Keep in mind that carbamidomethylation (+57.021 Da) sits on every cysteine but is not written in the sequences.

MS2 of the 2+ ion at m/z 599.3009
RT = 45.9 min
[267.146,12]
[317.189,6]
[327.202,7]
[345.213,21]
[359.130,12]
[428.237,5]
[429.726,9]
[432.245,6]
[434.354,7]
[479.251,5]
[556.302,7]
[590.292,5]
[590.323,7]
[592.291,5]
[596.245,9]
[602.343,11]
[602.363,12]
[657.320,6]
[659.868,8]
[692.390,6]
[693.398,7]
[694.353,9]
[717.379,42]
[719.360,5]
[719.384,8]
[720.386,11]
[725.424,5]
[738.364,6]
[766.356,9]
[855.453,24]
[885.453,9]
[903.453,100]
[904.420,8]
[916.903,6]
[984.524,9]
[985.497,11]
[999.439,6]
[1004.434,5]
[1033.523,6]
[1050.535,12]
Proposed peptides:
#1 FFWDGLSPTK [99%]
Modifications: none
Elemental formula: C59H80N12O15
Precursor error: +0.5 ppm
Backbone bonds with an ion: 6 of 9
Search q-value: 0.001
Protein: Superoxide dismutase (CCNA_03672, A0A0H3CDZ7)
Location: 75-84
Species: Caulobacter vibrioides
Neutral mass: 1196.587 Da
Specificity: one end was not made by the enzyme
Stretches of unproven order: G5-L6, P8-K10
Peak annotations:
- y3, 345.213
- y4, 432.245
- y6, 602.343
- y7, 717.379
- y8, 903.453
- y9, 1050.535
- b4, 596.245
- b6, 766.356
- y3-H2O, 327.202
- y8-H2O, 885.453
- a2, 267.146
- a6, 738.364
- parent-H2O^2, 590.292

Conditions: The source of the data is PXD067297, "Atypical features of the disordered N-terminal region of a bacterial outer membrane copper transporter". Species of origin: Caulobacter vibrioides NA1000. Sample details: strain: NA1000; medium: PYE. Cleaved with trypsin. Recorded on timsTOF Pro.